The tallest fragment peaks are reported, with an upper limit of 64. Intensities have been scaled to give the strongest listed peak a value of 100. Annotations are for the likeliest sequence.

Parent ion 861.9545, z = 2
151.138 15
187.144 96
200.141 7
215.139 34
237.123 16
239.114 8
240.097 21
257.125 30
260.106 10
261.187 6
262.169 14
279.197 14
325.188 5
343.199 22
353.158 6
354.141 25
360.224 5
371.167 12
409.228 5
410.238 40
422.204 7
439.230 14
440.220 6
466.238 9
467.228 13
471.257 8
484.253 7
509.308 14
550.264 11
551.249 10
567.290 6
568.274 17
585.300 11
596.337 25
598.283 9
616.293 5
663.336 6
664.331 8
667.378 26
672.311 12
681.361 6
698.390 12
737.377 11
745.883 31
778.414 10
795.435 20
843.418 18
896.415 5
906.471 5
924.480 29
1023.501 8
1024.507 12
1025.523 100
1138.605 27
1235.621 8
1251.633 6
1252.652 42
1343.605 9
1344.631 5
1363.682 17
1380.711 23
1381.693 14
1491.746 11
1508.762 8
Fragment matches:
151.138 y1 +K[Label:2H(4)]
279.197 y2 +Q
410.238 y3 +M
509.308 y4 +V
596.337 y5 +S
667.378 y6 +A
795.435 y7 +Q
924.480 y8 +E
1025.523 y9 +T
1138.605 y10 +I
1252.652 y11 +N
1380.711 y12 +Q
1508.762 y13 +Q
215.139 b2 +TI
343.199 b3 +Q
471.257 b4 +Q
585.300 b5 +N
698.390 b6 +I
261.187 y2-H2O
262.169 y2-NH3
778.414 y7-NH3
906.471 y8-H2O
1235.621 y11-NH3
1363.682 y12-NH3
1491.746 y13-NH3
745.883 y13-H2O^2
325.188 b3-H2O
567.290 b5-H2O
568.274 b5-NH3
681.361 b6-NH3
187.144 a2
257.125 int(QQ)
260.106 int(MQ)
371.167 int(QQN)
484.253 int(IQQN)
Suggested sequence: TIQQNITEQASVMQK[Label:2H(4)]
Conf.: near certain, 99%
Alternatives: none close
Calculated mass: 1721.8920 Da
Matched intensity: 72%
Cleavages seen: 13 of 14
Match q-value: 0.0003
Source protein: Deubiquitinating protein VCPIP1 (VCPIP1, Q96JH7)
Taxon: Homo sapiens

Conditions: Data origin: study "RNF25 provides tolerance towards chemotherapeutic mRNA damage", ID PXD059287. Source species: Homo sapiens. The protein sample was treated with trypsin for digestion. Instrument and fragmentation method: Q Exactive Plus, HCD.